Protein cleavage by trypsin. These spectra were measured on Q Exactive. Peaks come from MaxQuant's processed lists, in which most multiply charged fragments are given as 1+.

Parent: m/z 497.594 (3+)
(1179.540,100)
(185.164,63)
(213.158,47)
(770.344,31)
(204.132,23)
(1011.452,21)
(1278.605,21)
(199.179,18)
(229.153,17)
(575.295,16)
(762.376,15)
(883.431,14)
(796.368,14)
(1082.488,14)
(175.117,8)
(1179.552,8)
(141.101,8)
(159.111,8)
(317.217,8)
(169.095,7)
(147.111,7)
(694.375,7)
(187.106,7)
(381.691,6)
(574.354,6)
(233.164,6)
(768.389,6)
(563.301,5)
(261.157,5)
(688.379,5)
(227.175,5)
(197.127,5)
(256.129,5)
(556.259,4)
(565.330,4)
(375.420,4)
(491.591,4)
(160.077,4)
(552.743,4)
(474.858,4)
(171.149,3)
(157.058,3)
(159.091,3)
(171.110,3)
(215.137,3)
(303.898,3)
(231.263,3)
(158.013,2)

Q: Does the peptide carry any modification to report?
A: Yes. To be listed: cysteinylation on C8.

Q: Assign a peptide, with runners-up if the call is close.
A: LVVPASQC[Cysteinyl]GSLIGK
Assignment confidence: highly likely, 90%

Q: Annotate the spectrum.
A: 141.101 [int. PA-CO]; 147.111 [y(1)]; 159.111 [y(3) 2+]; 169.095 [int. PA]; 171.110 [int. IG]; 185.164 [a(2)]; 187.106 [y(2)-NH3]; 197.127 [int. VP]; 199.179 [int. LI-CO]; 204.132 [y(2)]; 213.158 [b(2)]; 227.175 [int. LI]; 256.129 [int. PAS]; 317.217 [y(3)]; 491.591 [prec-H2O 3+]; 574.354 [y(6)]; 796.368 [y(7)]; 1011.452 [y(9)]; 1082.488 [y(10)]; 1179.552 [y(11)]; 1278.605 [y(12)]

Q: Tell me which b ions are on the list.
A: b2.

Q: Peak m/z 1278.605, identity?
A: m/z 1278.605 is due to y(12), that is, the last 12 residues (VPASQCGSLIGK), charge 1+.